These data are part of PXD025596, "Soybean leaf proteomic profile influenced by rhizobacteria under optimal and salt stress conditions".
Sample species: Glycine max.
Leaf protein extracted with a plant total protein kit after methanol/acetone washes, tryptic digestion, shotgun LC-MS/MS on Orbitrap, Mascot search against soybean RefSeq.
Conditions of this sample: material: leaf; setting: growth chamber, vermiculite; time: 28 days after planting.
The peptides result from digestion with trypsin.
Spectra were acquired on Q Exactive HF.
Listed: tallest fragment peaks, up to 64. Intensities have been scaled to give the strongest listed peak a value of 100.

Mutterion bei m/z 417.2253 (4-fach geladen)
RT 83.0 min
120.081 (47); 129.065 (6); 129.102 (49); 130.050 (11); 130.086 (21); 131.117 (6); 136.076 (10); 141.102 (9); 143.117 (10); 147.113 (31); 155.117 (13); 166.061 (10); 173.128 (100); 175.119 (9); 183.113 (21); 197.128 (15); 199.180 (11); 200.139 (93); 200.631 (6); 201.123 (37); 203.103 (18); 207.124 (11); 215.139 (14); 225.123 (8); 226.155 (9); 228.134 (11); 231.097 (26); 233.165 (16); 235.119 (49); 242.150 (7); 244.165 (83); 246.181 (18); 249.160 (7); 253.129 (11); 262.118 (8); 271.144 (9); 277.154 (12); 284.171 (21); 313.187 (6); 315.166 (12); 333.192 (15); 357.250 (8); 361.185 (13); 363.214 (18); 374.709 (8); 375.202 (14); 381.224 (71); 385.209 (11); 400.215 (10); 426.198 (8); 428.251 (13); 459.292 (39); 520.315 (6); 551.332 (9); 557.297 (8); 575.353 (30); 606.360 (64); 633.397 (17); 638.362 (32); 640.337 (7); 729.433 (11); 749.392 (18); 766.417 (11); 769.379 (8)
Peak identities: y1-H2O 129.102, y1-NH3 130.086, y1 147.113, b2-NH3 183.113, b2 200.139, y2 284.171, b3 315.166, y3-H2O 363.214, y7-H2O 2+ 374.709, y7-NH3 2+ 375.202, y3 381.224, b4 428.251, y5 551.332, b5 557.297, y6 638.362, y7-NH3 749.392, y7 766.417, b7-H2O 769.379
Top hit: AKDLETEIQSGLPHK 0.99
Elemental formula: C72H120N20O25
Precursor mass error: -0.8 ppm
Explained intensity: 35%
Backbone bonds with an ion: 10 of 14
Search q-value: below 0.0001
Source protein: Uncharacterized protein (PIP2-8, A0A0R0EPA1)
Location: 2-16
Species: Glycine max
Neutral mass: 1664.872 Da
Order not fixed by the main ion series: A1-K2, T6-I8, G11-L12